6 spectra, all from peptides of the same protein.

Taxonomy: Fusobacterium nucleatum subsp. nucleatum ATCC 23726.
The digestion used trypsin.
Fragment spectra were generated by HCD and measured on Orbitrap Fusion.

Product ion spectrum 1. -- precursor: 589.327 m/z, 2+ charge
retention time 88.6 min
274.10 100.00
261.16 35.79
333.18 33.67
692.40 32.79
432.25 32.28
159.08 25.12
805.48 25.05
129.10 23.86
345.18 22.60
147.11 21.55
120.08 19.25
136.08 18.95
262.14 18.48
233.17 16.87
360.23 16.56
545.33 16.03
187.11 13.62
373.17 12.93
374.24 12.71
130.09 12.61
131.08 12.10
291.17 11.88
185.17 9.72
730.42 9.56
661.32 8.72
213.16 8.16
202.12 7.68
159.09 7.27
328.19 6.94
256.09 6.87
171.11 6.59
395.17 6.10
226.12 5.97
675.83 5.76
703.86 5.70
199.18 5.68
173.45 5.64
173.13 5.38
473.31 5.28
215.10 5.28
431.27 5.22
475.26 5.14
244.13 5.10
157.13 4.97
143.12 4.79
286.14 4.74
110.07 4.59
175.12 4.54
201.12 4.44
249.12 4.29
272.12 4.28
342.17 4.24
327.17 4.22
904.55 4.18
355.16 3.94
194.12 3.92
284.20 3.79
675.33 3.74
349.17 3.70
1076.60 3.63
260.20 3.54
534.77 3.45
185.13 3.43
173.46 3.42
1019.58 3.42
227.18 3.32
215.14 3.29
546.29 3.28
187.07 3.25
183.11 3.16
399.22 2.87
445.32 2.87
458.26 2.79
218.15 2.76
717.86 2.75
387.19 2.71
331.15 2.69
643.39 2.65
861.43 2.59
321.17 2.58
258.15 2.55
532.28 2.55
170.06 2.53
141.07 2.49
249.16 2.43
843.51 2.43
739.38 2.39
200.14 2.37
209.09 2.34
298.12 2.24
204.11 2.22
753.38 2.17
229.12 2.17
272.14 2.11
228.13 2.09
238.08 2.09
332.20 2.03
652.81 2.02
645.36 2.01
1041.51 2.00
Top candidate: TGDVIFIVADK, 99%
What each peak is: b3 274.10, IF internal 261.16, y3 333.18, y6 692.40, y4 432.25, b2 159.08, y7 805.48, y1-H2O 129.10, a4 345.18, y1 147.11, imm. F 120.08, y2 262.14, IF-CO internal 233.17, VIF internal 360.23, y5 545.33, DV-CO internal 187.11, b4 373.17, IFI internal 374.24, y1-NH3 130.09, a2 131.08, VI-CO internal 185.17, VI internal 213.16, DVI internal 328.19, b3-H2O 256.09, VA internal 171.11, VIFI internal 473.31, DV internal 215.10, FIVA internal 431.27, DVIF internal 475.26, y2-H2O 244.13, VA-CO internal 143.12, VAD internal 286.14, GDV internal 272.12, y8 904.55, b4-H2O 355.16, IVA internal 284.20, y10 1076.60, y9 1019.58, AD internal 187.07, IVAD internal 399.22, b2-H2O 141.07

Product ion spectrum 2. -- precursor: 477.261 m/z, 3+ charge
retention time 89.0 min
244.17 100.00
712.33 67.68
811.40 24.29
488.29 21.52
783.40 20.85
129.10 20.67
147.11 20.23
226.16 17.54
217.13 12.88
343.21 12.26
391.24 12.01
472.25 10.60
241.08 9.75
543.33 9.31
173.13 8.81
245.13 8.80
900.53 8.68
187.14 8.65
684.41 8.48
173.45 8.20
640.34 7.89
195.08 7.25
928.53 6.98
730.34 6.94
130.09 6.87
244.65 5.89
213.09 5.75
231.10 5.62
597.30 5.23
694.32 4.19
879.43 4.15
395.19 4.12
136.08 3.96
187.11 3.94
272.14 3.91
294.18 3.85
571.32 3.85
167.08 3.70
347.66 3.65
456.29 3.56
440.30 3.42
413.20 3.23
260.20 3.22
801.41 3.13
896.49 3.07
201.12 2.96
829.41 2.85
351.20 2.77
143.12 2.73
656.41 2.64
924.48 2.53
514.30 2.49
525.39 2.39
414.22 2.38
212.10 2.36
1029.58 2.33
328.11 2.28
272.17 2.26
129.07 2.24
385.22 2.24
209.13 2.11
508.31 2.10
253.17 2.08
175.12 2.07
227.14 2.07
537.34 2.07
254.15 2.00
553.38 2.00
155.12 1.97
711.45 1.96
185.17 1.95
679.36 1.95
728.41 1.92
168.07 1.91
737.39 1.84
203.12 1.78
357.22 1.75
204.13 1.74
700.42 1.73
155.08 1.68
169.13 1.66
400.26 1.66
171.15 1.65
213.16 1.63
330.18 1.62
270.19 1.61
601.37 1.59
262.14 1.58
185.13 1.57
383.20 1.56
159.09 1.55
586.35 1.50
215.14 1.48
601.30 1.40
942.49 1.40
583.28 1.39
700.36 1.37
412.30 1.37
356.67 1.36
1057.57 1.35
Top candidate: EESIRDVIPFPK, 99%
What each peak is: y2 244.17, b6-H2O 712.33, b7-H2O 811.40, y4 488.29, y1-H2O 129.10, y1 147.11, y2-H2O 226.16, PF-CO internal 217.13, y3 391.24, SIRD internal 472.25, b2-H2O 241.08, SI-CO internal 173.13, PF internal 245.13, b6 730.34, y1-NH3 130.09, y4^2+ 244.65, a2 231.10, b5-H2O 597.30, RD internal 272.14, a7 801.41, SI internal 201.12, b7 829.41, b8-H2O 924.48, b3-H2O 328.11, IRD internal 385.22, y2-NH3 227.14, VI-CO internal 185.17, SIR internal 357.22, VI internal 213.16, y5 601.37, y10^2+ 586.35, b8 942.49, b6-H2O^2+ 356.67
Probably co-isolated: LRVALTGLTVAENFRDK (4+, m/z 476.52): y2 262.14, b2 270.19, b4 440.30, b5 553.38, y5 679.36, b7 711.45, y7 879.43

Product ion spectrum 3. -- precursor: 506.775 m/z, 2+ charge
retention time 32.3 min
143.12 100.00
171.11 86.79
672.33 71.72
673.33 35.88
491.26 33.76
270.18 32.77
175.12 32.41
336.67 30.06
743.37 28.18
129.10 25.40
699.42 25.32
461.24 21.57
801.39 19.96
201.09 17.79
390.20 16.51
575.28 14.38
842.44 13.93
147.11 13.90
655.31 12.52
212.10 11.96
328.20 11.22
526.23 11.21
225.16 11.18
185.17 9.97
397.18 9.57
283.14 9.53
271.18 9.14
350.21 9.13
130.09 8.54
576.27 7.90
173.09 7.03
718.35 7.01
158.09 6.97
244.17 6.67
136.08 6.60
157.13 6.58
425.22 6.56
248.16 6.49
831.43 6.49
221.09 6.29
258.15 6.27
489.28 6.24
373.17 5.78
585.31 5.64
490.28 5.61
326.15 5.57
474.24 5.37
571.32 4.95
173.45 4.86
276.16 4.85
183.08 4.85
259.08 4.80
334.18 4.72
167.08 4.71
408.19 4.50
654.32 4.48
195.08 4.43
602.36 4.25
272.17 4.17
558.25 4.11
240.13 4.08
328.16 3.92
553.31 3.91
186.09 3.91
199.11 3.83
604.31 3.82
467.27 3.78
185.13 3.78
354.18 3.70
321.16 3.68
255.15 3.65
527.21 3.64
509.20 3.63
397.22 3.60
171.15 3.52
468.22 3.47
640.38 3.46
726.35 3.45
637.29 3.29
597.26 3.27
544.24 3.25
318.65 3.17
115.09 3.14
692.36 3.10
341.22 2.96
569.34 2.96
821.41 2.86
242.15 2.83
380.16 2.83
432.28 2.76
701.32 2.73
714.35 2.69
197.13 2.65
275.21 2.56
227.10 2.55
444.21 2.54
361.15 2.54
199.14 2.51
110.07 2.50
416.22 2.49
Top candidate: AVVAPNANEK, 99%
What each peak is: a2 143.12, b2 171.11, y6 672.33, b3 270.18, y6^2+ 336.67, y7 743.37, y1-H2O 129.10, y4 461.24, y3 390.20, y5 575.28, y8 842.44, y1 147.11, y6-NH3 655.31, PN internal 212.10, PNANE internal 526.23, PNAN internal 397.18, APN internal 283.14, y1-NH3 130.09, NA-CO internal 158.09, y2-H2O 258.15, y3-NH3 373.17, y2 276.16, y6-H2O 654.32, y5-NH3 558.25, y6-NH3^2+ 328.16, NA internal 186.09, APNA internal 354.18, VV-CO internal 171.15, y7-NH3 726.35, b4 341.22, y4-NH3 444.21, VV internal 199.14

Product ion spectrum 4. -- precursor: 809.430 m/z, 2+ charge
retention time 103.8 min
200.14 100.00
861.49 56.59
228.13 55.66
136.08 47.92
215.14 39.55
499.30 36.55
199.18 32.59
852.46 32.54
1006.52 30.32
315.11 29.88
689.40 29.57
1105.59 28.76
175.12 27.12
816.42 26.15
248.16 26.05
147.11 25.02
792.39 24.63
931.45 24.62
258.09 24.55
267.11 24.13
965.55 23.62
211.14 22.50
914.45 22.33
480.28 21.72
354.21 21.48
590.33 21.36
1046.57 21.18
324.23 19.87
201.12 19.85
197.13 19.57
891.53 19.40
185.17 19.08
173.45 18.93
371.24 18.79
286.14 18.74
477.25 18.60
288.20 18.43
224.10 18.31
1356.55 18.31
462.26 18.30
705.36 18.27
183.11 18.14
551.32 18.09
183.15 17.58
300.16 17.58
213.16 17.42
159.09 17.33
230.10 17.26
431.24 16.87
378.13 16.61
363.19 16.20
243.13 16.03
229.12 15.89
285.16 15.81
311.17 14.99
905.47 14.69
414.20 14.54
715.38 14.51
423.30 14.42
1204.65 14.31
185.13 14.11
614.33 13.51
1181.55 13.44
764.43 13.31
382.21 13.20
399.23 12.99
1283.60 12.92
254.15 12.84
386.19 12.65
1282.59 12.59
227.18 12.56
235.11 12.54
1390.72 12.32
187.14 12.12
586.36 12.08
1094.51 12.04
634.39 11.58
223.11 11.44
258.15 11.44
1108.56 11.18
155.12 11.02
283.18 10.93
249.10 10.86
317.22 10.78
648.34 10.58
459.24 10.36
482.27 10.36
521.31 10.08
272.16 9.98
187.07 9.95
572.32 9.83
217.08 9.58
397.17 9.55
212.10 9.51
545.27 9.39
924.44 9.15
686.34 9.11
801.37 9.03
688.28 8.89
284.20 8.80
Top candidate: NIGEVVTLSGWVDTK, 99%
What each peak is: a2 200.14, b2 228.13, y9 1006.52, y10 1105.59, y2 248.16, y1 147.11, y7 792.39, GEV internal 286.14, y4 462.26, y6 705.36, IGE internal 300.16, imm. W 159.09, y3 363.19, b3 285.16, y8 905.47, b4 414.20, y11 1204.65, y13 1390.72, LSG internal 258.15, y5 648.34, b4-NH3 397.17
Probably co-isolated: LIDGETGIDLITSYDTTDQPVR (3+, m/z 808.07): y1 175.12, b2 227.18, y3 371.24, b4 399.23, y4 499.30, y5 614.33, b7 686.34, y6 715.38, y7 816.42, b9 914.45, y8 931.45, y9 1094.51, y10 1181.55, y11 1282.59

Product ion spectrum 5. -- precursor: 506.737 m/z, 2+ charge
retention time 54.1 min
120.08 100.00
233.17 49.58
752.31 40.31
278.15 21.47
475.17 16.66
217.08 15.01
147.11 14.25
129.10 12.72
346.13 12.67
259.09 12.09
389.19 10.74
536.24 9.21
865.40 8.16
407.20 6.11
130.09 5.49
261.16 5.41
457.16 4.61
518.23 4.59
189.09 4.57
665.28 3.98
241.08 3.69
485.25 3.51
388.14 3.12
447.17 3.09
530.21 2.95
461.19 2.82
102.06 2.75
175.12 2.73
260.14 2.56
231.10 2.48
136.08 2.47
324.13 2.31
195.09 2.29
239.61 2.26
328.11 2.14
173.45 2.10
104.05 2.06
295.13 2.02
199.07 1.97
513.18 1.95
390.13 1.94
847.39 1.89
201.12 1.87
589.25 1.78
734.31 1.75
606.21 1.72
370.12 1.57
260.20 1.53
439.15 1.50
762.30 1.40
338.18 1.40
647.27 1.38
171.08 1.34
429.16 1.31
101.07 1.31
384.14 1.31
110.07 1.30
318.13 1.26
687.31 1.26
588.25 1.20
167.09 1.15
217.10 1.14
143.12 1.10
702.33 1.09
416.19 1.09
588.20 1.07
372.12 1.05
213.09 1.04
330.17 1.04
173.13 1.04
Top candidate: FLSEEEMK, 99%
What each peak is: imm. F 120.08, a2 233.17, y6 752.31, y2 278.15, SEEE internal 475.17, SE internal 217.08, y1 147.11, y1-H2O 129.10, SEE internal 346.13, EE internal 259.09, y3-H2O 389.19, y4 536.24, y7 865.40, y3 407.20, y1-NH3 130.09, b2 261.16, y4-H2O 518.23, SE-CO internal 189.09, y5 665.28, EE-H2O internal 241.08, EEE internal 388.14, imm. E 102.06, y2-H2O 260.14, EE-CO internal 231.10, SEE-H2O internal 328.11, imm. M 104.05, SE-H2O internal 199.07, EEM internal 390.13, y7-H2O 847.39, LS internal 201.12, y6-H2O 734.31, EEE-H2O internal 370.12, y5-H2O 647.27, EEM-H2O internal 372.12, LSE internal 330.17, LS-CO internal 173.13
Probably co-isolated: GHEHQLETTDILK (3+, m/z 507.60): b2 195.09, y2 260.20, b3 324.13, b4 461.19, b5 589.25, b6 702.33

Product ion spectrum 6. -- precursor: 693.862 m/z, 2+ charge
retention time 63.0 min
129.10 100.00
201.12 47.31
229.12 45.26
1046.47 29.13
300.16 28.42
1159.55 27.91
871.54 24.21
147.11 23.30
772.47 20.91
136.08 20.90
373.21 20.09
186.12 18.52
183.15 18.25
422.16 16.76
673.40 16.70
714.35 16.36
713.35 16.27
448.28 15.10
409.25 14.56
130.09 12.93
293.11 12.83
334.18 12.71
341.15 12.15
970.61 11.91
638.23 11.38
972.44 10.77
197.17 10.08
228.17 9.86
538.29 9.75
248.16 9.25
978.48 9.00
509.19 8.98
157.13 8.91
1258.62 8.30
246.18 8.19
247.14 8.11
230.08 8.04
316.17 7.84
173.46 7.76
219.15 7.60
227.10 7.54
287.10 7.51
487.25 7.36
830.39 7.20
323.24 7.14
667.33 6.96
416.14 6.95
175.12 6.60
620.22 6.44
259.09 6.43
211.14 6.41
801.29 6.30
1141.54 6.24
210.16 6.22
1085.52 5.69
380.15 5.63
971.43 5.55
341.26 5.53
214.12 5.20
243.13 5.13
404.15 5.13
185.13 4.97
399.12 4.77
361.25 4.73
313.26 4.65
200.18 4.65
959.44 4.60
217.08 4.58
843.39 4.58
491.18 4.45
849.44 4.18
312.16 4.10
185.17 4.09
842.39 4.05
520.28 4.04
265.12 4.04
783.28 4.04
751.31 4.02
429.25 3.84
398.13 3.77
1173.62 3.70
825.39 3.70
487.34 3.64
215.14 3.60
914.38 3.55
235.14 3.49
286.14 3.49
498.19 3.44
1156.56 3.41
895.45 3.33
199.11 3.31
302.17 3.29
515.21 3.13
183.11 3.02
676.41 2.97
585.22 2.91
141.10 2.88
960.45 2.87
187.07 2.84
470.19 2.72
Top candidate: KVISEYEEYVK, 99%
What each peak is: y1-H2O 129.10, y8 1046.47, y9 1159.55, y1 147.11, imm. Y 136.08, EYE internal 422.16, y3 409.25, y1-NH3 130.09, b2 228.17, y4 538.29, b8 978.48, SEYE internal 509.19, y10 1258.62, y2 246.18, y6 830.39, b3-H2O 323.24, y5 667.33, b2-NH3 211.14, b9 1141.54, b2-H2O 210.16, SEY internal 380.15, b3 341.26, EYE-H2O internal 404.15, a3 313.26, a2 200.18, y7 959.44, b7 849.44, y4-H2O 520.28, YEEY internal 585.22
Probably co-isolated: DNGEVVVGEIAKR (2+, m/z 693.37): y1 175.12, b2 230.08, b3 287.10, b4 416.14, y4 487.34, b5 515.21, y6 673.40, b7 713.35, y7 772.47, y8 871.54, y9 970.61

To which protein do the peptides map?
Aspartate--tRNA ligase (aspS, Q8RGJ4).

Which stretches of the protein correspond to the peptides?
NIGEVVTLSGWVDTK (15-29), AVVAPNANEK (326-335), KVISEYEEYVK (339-349), FLSEEEMK (374-381), TGDVIFIVADK (391-401), EESIRDVIPFPK (550-561).

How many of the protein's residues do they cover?
67/592 residues (11%).